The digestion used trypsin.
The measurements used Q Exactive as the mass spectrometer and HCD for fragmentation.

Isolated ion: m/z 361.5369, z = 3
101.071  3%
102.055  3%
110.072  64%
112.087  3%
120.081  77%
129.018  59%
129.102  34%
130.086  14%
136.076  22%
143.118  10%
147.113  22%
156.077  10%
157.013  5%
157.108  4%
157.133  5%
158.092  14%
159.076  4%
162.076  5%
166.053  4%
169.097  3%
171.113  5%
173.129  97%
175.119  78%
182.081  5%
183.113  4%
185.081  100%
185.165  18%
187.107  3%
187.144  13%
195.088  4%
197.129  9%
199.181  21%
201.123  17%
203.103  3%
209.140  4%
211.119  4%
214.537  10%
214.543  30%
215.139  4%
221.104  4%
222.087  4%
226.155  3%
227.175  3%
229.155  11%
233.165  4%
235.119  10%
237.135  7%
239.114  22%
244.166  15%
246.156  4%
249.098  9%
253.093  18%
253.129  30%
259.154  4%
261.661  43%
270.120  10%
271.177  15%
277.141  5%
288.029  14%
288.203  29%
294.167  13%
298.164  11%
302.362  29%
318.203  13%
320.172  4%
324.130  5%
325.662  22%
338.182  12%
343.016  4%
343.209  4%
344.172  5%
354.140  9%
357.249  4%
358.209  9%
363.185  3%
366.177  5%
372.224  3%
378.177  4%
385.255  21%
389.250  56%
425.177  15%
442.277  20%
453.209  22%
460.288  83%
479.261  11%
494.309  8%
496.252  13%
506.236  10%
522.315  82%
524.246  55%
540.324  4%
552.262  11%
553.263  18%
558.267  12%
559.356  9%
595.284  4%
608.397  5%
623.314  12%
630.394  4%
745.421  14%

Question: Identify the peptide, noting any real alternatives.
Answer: {"VTHDAVATIR": "99%"}

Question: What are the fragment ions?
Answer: Imm-H at 110.07, Imm-R-NH3 at 112.09, y1-H2O at 157.11, y1-NH3 at 158.09, a2 at 173.13, y1 at 175.12, b2-H2O at 183.11, b2 at 201.12, y2-NH3 at 271.18, y2 at 288.20, b3-H2O at 320.17, internal HDA at 324.13, b3 at 338.18, internal THD at 354.14, y3-NH3 at 372.22, y3 at 389.25, internal THDA at 425.18, y4-H2O at 442.28, b4 at 453.21, y4 at 460.29, a5 at 496.25, b5-H2O at 506.24, b5 at 524.25, y5 at 559.36, b6 at 623.31, y6 at 630.39, y7 at 745.42

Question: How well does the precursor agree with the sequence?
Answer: Referenced to the computed m/z of 361.5366, the error is +0.8 ppm.

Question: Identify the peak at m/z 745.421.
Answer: m/z 745.421 is identified as y7, representing the last 7 residues (DAVATIR), charge 1+.